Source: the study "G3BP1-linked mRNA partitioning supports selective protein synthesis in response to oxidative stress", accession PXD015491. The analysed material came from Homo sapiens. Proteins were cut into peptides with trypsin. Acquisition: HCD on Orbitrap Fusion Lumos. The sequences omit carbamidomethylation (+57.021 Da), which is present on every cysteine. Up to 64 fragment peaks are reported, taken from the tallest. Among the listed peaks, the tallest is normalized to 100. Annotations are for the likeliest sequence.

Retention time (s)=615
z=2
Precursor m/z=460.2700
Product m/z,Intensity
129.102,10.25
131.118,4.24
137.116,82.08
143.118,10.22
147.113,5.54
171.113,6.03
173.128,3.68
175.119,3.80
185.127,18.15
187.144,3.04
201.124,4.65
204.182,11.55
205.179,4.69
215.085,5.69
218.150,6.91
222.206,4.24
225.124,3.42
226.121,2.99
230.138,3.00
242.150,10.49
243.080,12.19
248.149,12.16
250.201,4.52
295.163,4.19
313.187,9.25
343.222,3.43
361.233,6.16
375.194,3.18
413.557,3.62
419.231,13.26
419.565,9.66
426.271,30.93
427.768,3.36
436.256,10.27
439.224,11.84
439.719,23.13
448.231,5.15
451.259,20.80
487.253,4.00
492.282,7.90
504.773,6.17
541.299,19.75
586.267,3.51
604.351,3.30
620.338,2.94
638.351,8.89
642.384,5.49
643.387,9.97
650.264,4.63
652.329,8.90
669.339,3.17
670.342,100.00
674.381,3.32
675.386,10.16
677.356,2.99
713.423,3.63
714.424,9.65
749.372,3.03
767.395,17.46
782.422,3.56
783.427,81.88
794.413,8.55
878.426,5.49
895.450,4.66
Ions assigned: 185.127: y1 +R(+10.01), 313.187: y2 +Q, 426.271: y3 +L, 541.299: y4 +D, 670.342: y5 +E, 783.427: y6 +I, 250.201: b2 +K(+8.01)I, 652.329: y5-H2O, 361.233: b3-H2O, 222.206: a2, 242.150: LQ internal
Shortlist: {"K(+8.01)IEDLQR(+10.01)": 0.99}
Chemical formula: C26[13C]12H68N6[15N]6O13; Calculated mass: 918.5253 Da; Explained intensity: 40%; Cleavages seen: 6 of 6; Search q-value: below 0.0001; Residues whose order the peaks leave open: none